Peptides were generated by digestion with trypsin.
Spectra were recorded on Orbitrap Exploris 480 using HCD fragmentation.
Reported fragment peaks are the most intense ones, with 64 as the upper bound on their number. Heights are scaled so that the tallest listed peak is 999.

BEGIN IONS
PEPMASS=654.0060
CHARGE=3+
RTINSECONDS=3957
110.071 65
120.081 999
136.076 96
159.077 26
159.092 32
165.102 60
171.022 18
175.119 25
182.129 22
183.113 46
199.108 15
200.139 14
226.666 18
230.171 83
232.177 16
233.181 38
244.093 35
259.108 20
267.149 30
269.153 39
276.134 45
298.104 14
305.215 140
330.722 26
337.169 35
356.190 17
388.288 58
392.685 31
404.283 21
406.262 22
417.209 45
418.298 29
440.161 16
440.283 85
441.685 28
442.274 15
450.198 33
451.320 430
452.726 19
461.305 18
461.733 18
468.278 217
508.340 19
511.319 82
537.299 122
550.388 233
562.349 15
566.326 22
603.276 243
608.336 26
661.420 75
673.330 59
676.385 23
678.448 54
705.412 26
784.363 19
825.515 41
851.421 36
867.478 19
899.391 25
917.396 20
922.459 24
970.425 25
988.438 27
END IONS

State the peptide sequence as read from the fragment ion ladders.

With m/z 654.0060 and charge 3+, the precursor has a neutral mass of 1958.996 Da.

y ladder (C-terminus first), start = water + proton (19.018):
y1 451.320: +432.302 = K(+304.21)
y2 550.388: +99.068 = V
y3 678.448: +128.060 = Q
y4 825.515: +147.067 = F
Last y -> MH+ (whole peptide): 1134.49 = an unassigned stretch

For the b series, read from the N-terminus and start from a proton (1.007):
b1 468.278: +467.271 = Y with the terminal +304.21
b2 603.276: +134.998 = C(+31.99)
b? 917.396: +314.120 = a gap consistent with Q + W
b? 988.438: +71.042 = A

Between the cleavages of b 988.438 and y 825.515, by the precursor mass: 147.06 = F

That gives (tmtpro)-YC(diox)[gap 314.120]AFFQVK(tmtpro); these steps do not settle the rest.

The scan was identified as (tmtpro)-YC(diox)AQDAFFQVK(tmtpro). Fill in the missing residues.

The gap of 314.120 is AQD, calculated 314.123.
Total: 1959.006 Da calculated, 1958.996 Da from the precursor.

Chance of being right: 90%
Interpreted peaks: 120.081: immonium F, 136.076: immonium Y, 244.093: int. QD, 276.134: int. FQ, 305.215: tag ion, 440.283: a1, 451.320: y1, 468.278: b1, 550.388: y2, 603.276: b2, 661.420: y3-NH3, 678.448: y3, 784.363: b4-H2O, 825.515: y4, 899.391: b5-H2O, 917.396: b5, 970.425: b6-H2O, 988.438: b6